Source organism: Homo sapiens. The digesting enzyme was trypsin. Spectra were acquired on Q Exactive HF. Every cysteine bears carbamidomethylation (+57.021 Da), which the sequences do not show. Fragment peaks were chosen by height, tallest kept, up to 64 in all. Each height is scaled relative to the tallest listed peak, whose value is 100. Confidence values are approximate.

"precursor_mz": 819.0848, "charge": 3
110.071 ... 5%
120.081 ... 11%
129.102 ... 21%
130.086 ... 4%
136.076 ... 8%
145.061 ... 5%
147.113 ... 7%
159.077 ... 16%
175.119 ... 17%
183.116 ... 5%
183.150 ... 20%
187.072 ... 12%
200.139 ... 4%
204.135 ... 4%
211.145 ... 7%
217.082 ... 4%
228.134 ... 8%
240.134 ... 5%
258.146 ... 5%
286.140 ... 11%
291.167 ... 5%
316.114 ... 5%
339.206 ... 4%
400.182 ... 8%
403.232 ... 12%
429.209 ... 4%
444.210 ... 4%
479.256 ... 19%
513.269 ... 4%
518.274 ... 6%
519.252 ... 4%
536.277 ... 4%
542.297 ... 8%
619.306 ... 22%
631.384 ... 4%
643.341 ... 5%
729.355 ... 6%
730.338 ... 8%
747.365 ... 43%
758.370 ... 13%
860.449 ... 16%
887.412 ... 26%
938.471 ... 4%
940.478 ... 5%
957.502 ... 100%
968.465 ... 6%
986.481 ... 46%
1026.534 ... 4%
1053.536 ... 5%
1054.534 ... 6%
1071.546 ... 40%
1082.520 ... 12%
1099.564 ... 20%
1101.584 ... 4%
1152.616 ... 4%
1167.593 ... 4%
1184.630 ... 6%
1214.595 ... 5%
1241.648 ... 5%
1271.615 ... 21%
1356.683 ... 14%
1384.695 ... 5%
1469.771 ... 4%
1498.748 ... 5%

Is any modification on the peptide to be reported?
No, none to report.

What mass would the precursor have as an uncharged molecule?
Take the m/z, subtract 1.00728, multiply what remains by 3, and you get 2454.233 Da.

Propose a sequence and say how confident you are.
KANDITDEVLDGLNPIQTDVER (0.99)

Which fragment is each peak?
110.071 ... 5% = unassigned
120.081 ... 11% = unassigned
129.102 ... 21% = unassigned
130.086 ... 4% = unassigned
136.076 ... 8% = unassigned
145.061 ... 5% = unassigned
147.113 ... 7% = unassigned
159.077 ... 16% = unassigned
175.119 ... 17% = y1
183.116 ... 5% = b2-NH3
183.150 ... 20% = int. PI-CO
187.072 ... 12% = unassigned
200.139 ... 4% = b2
204.135 ... 4% = unassigned
211.145 ... 7% = int. PI
217.082 ... 4% = int. TD
228.134 ... 8% = int. LN
240.134 ... 5% = unassigned
258.146 ... 5% = unassigned
286.140 ... 11% = int. LDG
291.167 ... 5% = unassigned
316.114 ... 5% = unassigned
339.206 ... 4% = int. PIQ
400.182 ... 8% = int. DGLN
403.232 ... 12% = y3
429.209 ... 4% = b4
444.210 ... 4% = b8++
479.256 ... 19% = y8++
513.269 ... 4% = unassigned
518.274 ... 6% = unassigned
519.252 ... 4% = unassigned
536.277 ... 4% = y9++
542.297 ... 8% = b5
619.306 ... 22% = y5
631.384 ... 4% = unassigned
643.341 ... 5% = b6
729.355 ... 6% = y6-H2O
730.338 ... 8% = y6-NH3
747.365 ... 43% = y6
758.370 ... 13% = b7
860.449 ... 16% = y7
887.412 ... 26% = b8
938.471 ... 4% = unassigned
940.478 ... 5% = y8-NH3
957.502 ... 100% = y8
968.465 ... 6% = b9-H2O
986.481 ... 46% = b9
1026.534 ... 4% = unassigned
1053.536 ... 5% = y9-H2O
1054.534 ... 6% = y9-H2O iso1
1071.546 ... 40% = y9
1082.520 ... 12% = unassigned
1099.564 ... 20% = b10
1101.584 ... 4% = unassigned
1152.616 ... 4% = unassigned
1167.593 ... 4% = y10-NH3
1184.630 ... 6% = y10
1214.595 ... 5% = b11
1241.648 ... 5% = y11
1271.615 ... 21% = b12
1356.683 ... 14% = y12
1384.695 ... 5% = b13
1469.771 ... 4% = y13
1498.748 ... 5% = b14

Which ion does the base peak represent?
Ion: y8. m/z: 957.502. Corresponds to the last 8 residues (PIQTDVER), charge 1+.

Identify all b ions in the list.
b2, b4, b5, b6, b7, b8, b9, b10, b11, b12, b13 and b14.

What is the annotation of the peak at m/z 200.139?
The annotation at m/z 200.139 is b2, which stands for the first 2 residues (KA), charge 1+.

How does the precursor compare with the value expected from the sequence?
theoretical_mz=819.0819; error=+3.6 ppm.